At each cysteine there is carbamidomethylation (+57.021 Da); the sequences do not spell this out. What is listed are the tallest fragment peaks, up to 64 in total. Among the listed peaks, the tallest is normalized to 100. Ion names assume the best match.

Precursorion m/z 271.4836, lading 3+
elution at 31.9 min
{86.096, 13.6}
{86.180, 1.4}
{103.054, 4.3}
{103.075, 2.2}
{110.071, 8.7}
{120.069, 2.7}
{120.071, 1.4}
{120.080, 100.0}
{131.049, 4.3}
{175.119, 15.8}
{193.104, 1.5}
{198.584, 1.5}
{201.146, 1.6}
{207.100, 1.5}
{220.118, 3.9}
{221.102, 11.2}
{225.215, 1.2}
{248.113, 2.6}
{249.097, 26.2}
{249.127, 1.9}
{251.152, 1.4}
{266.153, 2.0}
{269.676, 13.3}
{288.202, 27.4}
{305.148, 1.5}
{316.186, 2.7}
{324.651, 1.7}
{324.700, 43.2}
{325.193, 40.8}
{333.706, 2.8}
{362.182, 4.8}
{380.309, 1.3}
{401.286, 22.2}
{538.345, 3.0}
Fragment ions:
y1 +R	175.119
y2 +L	288.202
y3 +L	401.286
y3(2+)	201.146
L/I immonium	86.096
Assignment: [Gln->pyro-Glu]-QWGGLLR
Probability correct: 80%
Precursor neutral mass: 811.429 Da

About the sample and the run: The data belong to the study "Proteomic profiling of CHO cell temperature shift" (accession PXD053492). Organism: Cricetulus griseus. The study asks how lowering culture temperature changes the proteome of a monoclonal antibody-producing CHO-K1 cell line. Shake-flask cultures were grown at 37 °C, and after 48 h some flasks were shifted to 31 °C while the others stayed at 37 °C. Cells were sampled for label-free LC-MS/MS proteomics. The sample: strain: CHO-K1 (monoclonal antibody producing); material: cells; medium: SFM-II; treatment: temperature shift to 31 °C. Proteins were subjected to digestion with trypsin. Tandem mass spectra were obtained on Orbitrap Eclipse by means of HCD fragmentation.